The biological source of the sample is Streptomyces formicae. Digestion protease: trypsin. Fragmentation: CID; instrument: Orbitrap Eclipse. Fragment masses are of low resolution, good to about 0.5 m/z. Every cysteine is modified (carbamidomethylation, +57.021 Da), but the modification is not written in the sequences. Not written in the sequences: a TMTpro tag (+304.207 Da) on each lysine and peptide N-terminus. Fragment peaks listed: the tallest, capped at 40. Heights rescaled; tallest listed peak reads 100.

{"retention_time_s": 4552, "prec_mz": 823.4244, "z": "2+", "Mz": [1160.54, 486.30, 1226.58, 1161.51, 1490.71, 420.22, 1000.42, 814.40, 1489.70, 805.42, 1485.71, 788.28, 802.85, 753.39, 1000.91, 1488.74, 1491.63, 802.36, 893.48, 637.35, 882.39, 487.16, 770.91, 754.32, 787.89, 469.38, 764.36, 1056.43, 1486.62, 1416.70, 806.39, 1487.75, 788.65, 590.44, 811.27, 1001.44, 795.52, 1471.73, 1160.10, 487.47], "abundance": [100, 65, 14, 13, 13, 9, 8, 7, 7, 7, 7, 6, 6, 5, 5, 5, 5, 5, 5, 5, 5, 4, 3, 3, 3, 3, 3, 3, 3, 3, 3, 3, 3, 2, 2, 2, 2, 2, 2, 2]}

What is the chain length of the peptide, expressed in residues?
Residue count: 11.

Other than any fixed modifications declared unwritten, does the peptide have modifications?
No modification to report.

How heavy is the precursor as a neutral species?
A neutral mass of 1644.834 Da follows from (m/z − 1.00728) × 2.

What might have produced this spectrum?
DGLYEYDPLTR
Chance of being right: 0.99

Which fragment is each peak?
420.22 = b1, 486.30 = y4, 487.16 = y4 M+1, 590.44 = b3, 753.39 = b4, 754.32 = b4 M+1, 764.36 = y6, 814.40 = precursor-H2O++, 882.39 = b5, 893.48 = y7, 1056.43 = y8, 1160.54 = b7, 1161.51 = b7 M+1, 1226.58 = y10, 1471.73 = b10

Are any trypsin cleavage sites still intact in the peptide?
No missed cleavages.

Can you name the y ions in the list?
y4, y6, y7, y8 and y10.

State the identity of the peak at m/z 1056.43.
m/z 1056.43 represents y8, namely the last 8 residues (YEYDPLTR), charge 1+.

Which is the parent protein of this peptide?
MoxR-like ATPase (KY5_6891, A0A291QJK7), residues 122 to 132.